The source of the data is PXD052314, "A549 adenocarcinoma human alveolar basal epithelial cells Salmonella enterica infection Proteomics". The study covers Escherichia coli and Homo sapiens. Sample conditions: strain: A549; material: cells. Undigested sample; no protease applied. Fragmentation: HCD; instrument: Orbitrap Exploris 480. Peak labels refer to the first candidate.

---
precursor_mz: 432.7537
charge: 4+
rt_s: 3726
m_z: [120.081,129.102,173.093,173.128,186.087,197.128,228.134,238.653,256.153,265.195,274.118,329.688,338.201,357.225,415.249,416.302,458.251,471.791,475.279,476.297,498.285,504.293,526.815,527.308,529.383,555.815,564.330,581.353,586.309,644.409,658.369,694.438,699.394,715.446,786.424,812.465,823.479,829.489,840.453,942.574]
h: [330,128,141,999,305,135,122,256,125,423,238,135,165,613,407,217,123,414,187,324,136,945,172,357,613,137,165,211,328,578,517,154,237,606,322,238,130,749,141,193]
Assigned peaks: 416.302 is y3 +RKL; 529.383 is y4 +L; 265.195 is y4++; 644.409 is y5 +D; 715.446 is y6 +A; 829.489 is y7 +N; 415.249 is y7++; 942.574 is y8 +L; 471.791 is y8++; 564.330 is y10++ +GQ; 357.225 is b3 +SLR; 504.293 is b4 +F; 658.369 is b6 +PG; 329.688 is b6++; 786.424 is b7 +Q; 812.465 is y7-NH3; 526.815 is y9-H2O++; 527.308 is y9-NH3++; 555.815 is y10-NH3++; 173.128 is a2; 476.297 is a4; 186.087 is int(GQ); 228.134 is int(LN); 458.251 is int(RFPG); 120.081 is imm. F
Leading candidate: SLRFPGQLNADLRKL
Match probability: 99%
Alternatives: nothing close
Chemical formula: C77H130N24O21 | Calculated monoisotopic mass: 1726.9842 Da | Matched intensity: 79% | Cleavages seen: 10 of 14